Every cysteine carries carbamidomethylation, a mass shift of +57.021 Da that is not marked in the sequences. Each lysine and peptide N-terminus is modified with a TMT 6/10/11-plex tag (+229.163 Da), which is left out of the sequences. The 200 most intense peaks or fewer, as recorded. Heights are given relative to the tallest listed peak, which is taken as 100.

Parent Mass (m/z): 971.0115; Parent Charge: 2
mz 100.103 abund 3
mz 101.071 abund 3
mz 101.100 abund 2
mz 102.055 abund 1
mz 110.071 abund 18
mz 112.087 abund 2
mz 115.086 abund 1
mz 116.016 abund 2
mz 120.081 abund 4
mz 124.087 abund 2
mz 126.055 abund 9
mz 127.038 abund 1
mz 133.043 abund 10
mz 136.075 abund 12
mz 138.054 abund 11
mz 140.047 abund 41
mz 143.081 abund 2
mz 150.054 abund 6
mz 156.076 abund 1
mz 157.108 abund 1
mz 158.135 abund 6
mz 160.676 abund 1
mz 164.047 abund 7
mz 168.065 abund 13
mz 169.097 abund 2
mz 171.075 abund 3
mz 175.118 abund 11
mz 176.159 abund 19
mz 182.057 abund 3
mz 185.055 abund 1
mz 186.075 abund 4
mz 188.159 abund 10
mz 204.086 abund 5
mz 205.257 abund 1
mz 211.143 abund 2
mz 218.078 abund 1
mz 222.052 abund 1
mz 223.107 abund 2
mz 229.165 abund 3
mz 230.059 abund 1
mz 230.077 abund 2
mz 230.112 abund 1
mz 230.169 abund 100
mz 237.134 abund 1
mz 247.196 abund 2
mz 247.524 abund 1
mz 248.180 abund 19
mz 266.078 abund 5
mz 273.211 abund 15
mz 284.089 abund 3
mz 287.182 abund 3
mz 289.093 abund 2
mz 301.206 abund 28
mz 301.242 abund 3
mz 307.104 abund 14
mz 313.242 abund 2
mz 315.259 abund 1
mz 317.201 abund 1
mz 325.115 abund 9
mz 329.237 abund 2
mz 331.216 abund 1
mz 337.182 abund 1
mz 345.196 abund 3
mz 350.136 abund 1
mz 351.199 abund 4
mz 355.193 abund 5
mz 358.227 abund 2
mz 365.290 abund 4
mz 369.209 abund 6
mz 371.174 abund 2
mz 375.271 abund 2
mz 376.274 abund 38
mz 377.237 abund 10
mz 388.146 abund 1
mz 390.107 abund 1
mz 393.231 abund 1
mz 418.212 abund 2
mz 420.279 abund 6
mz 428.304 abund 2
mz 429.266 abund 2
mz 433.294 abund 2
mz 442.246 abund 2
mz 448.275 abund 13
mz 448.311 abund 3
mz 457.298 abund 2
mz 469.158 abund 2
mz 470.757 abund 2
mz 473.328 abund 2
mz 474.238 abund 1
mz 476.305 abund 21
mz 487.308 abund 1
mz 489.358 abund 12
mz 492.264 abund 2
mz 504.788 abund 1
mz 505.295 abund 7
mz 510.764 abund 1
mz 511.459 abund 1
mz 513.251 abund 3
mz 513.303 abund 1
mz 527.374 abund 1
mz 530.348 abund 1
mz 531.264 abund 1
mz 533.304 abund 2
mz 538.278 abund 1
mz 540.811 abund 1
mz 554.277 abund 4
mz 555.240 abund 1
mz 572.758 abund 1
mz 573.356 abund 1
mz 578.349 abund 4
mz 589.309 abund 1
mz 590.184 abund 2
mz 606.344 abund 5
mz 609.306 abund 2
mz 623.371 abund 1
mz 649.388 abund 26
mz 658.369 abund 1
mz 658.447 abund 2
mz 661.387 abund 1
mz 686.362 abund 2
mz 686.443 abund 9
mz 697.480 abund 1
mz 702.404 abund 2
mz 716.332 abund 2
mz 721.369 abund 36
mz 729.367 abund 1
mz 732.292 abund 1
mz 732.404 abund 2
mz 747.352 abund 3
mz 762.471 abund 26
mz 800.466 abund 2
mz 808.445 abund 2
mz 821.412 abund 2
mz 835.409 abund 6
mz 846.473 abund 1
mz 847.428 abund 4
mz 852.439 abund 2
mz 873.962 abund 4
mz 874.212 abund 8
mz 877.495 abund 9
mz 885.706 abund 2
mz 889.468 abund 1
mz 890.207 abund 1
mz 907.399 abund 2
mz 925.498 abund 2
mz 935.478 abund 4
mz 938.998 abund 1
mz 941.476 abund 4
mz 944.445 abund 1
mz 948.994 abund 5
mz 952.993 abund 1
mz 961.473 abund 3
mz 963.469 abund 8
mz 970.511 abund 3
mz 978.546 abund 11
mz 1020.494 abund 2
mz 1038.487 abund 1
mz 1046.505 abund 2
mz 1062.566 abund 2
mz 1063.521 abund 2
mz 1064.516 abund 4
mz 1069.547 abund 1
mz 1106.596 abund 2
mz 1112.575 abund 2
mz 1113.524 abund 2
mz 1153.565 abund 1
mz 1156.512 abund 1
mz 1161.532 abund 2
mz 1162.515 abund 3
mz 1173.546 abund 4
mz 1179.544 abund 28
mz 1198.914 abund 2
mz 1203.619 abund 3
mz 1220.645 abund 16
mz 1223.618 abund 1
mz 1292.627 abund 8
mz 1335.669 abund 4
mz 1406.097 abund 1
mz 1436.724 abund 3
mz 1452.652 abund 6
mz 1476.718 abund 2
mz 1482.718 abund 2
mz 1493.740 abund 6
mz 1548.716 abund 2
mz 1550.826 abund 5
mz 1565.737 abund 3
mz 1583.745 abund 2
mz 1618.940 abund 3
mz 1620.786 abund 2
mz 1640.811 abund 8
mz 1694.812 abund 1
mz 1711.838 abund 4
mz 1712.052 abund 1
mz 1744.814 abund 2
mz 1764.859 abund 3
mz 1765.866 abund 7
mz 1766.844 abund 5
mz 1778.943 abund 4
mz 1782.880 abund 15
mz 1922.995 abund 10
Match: AFGTDNQTDICLK (0.99)
Monoisotopic mass: 1940.0079 Da; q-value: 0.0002; Protein match: Ribosome maturation protein SBDS (NEMVEDRAFT_v1g95856, A7RWI6); Measured neutral mass: 1940.008 Da
Fragment assignments:
101.071,imm(Q)
120.081,imm(F)
133.043,imm(C(cam))
230.169,cleaved tag
273.211,a1
301.206,b1
376.274,y1
388.146,GTDN internal
420.279,a2
448.275,b2
489.358,y2
505.295,b3
578.349,a4
606.344,b4
649.388,y3
721.369,b5
762.471,y4
835.409,b6
877.495,y5
935.478,a7
963.469,b7
978.546,y6
1046.505,b8-H2O
1064.516,b8
1106.596,y7
1161.532,b9-H2O
1162.515,b9-NH3
1179.544,b9
1203.619,y8-NH3
1220.645,y8
1292.627,b10
1335.669,y9
1436.724,y10
1452.652,b11
1476.718,y11-NH3
1493.740,y11
1548.716,b12-NH3
1565.737,b12
1640.811,y12

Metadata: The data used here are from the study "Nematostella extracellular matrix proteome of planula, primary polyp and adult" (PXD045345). Sample species: Nematostella vectensis. Conditions of this sample: material: decellularized mesoglea (extracellular matrix). Proteins were cut into peptides with trypsin. Measured on Q Exactive.